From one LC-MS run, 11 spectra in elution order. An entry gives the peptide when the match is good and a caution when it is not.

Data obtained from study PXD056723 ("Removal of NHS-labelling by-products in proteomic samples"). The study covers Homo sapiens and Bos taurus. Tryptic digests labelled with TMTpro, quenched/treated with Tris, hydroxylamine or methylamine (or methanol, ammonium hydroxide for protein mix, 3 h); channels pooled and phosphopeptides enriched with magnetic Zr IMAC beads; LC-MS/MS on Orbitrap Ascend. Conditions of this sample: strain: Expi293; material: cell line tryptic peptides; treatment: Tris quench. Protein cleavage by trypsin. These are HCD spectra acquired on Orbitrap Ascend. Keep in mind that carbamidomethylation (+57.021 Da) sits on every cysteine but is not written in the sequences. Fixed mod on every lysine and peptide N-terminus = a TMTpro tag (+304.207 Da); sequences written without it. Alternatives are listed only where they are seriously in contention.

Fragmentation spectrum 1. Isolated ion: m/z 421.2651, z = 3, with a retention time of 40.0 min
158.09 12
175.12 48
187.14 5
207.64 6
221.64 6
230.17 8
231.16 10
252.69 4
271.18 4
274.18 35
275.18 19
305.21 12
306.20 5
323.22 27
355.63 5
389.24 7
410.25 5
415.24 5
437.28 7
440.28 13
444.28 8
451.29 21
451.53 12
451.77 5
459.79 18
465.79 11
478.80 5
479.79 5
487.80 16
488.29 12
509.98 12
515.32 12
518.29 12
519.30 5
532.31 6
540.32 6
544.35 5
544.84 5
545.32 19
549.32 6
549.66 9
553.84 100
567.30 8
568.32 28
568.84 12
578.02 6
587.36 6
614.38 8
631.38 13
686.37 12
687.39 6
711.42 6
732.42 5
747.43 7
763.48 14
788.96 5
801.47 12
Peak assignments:
  158.09 y1-NH3
  175.12 y1
  231.16 b1²⁺
  271.18 y2-NH3
  305.21 whole tag
  437.28 b5²⁺
  478.80 b6-H2O²⁺
  487.80 b6²⁺
  515.32 b2-NH3
  518.29 y4
  544.35 b7²⁺
  631.38 y5
  801.47 y7
Leading candidate: RAVLETIR 90%
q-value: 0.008
Measured neutral mass: 1260.773 Da

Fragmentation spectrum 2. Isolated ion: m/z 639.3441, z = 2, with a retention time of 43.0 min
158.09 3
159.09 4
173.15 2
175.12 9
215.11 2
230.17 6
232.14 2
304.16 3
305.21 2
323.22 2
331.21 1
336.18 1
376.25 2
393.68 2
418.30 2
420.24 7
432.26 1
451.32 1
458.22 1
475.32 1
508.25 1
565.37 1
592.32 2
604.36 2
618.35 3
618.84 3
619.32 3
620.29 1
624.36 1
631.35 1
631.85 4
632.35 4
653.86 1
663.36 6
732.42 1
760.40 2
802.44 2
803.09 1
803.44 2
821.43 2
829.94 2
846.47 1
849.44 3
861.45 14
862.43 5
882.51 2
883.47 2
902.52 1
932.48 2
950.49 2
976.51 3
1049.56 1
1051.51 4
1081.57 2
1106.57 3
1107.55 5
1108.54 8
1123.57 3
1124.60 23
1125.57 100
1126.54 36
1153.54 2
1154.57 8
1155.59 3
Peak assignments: no assignments
Leading candidate: no reliable match
Measured neutral mass: 1276.674 Da

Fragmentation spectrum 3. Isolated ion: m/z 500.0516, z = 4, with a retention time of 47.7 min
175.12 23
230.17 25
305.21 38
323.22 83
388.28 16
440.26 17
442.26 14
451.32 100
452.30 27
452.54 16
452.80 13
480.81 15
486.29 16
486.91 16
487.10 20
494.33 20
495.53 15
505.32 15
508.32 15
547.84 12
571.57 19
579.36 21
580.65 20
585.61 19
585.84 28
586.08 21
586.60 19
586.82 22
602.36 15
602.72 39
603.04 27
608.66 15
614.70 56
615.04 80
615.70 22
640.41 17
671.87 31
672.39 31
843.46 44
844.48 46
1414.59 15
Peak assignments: no assignments
Leading candidate: unknown
Measured neutral mass: 1996.177 Da

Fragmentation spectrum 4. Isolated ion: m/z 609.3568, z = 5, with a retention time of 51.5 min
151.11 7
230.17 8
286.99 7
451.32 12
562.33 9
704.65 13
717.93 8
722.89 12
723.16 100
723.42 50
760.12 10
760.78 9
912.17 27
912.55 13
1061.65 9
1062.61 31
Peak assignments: no assignments
Leading candidate: no confident match
Measured neutral mass: 3041.748 Da

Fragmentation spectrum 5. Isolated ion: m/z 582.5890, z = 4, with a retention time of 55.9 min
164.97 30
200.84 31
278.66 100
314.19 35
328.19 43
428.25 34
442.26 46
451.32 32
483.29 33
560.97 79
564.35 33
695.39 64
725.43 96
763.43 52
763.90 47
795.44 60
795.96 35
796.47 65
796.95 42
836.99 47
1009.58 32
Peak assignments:
  278.66 b2²⁺
  328.19 b3²⁺
  442.26 b1
  451.32 y1
  564.35 y4²⁺
  695.39 y3
  836.99 y9²⁺
Leading candidate: HNVFGLDLKDEK 85%
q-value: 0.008
Measured neutral mass: 2326.327 Da

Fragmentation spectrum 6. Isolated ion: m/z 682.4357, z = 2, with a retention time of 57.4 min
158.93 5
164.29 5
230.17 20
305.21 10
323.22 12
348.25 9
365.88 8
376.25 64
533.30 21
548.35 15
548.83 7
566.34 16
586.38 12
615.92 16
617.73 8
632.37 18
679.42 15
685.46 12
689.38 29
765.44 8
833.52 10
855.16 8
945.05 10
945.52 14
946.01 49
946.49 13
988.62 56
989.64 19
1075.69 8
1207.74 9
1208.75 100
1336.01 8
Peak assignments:
  305.21 whole tag
  348.25 a1
  376.25 b1
  548.35 y2-H2O
  566.34 y2
  586.38 b3
  615.92 b6²⁺
  679.42 y3
  685.46 b4
  988.62 y6
Leading candidate: APLVLKD 65%
Measured neutral mass: 1362.857 Da

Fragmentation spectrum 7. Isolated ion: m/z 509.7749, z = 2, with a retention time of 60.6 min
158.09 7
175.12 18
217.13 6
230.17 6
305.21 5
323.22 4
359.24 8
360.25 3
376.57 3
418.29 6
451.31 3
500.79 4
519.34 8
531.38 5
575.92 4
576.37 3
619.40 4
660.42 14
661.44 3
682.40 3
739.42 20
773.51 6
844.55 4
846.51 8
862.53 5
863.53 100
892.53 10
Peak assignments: no assignments
Leading candidate: unidentified
Measured neutral mass: 1017.535 Da

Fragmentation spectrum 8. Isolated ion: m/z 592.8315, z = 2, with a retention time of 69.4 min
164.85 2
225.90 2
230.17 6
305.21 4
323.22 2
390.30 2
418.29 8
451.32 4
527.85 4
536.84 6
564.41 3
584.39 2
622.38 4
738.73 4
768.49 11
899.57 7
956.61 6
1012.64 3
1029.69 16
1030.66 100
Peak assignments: no assignments
Leading candidate: unknown
Measured neutral mass: 1183.648 Da

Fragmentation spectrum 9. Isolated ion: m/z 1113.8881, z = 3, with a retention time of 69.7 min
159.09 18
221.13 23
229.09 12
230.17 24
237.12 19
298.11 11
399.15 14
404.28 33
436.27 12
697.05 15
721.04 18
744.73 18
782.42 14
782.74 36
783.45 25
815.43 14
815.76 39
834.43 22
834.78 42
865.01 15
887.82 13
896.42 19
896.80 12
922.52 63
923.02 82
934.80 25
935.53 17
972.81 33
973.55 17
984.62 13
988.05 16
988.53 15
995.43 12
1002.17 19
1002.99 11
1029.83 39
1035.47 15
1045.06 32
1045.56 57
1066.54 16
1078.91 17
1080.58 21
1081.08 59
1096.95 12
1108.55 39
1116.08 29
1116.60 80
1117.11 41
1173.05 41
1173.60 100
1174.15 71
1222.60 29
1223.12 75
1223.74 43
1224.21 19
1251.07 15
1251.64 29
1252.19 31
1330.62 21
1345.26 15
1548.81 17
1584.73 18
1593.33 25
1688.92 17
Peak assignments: no assignments
Leading candidate: unidentified
Measured neutral mass: 3338.642 Da

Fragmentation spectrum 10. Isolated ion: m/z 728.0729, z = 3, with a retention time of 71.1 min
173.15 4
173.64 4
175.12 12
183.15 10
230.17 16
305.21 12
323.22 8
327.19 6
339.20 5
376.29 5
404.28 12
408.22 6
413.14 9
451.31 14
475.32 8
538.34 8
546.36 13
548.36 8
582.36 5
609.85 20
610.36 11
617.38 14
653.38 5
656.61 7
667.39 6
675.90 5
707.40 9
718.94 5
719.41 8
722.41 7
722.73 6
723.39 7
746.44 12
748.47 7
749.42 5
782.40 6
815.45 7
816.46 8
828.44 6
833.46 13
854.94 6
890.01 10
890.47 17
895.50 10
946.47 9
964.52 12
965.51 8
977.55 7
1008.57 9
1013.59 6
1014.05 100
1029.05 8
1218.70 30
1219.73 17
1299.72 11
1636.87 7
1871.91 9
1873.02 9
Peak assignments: no assignments
Leading candidate: unidentified
Measured neutral mass: 2181.197 Da

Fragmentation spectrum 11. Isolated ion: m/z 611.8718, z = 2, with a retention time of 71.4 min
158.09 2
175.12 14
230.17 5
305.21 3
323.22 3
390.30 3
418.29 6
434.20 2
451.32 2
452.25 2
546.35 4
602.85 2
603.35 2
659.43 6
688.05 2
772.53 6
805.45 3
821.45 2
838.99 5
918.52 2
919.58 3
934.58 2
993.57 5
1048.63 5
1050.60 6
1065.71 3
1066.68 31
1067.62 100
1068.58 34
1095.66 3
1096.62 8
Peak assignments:
  158.09 y1-NH3
  175.12 y1
  305.21 whole tag
  390.30 a1
  418.29 b1
  434.20 y3-NH3
  546.35 b2
  603.35 parent-NH3²⁺
  659.43 b3
  772.53 b4
  805.45 y6
  919.58 b5
  1048.63 b6
Leading candidate: IQLIFER 75%
Measured neutral mass: 1221.729 Da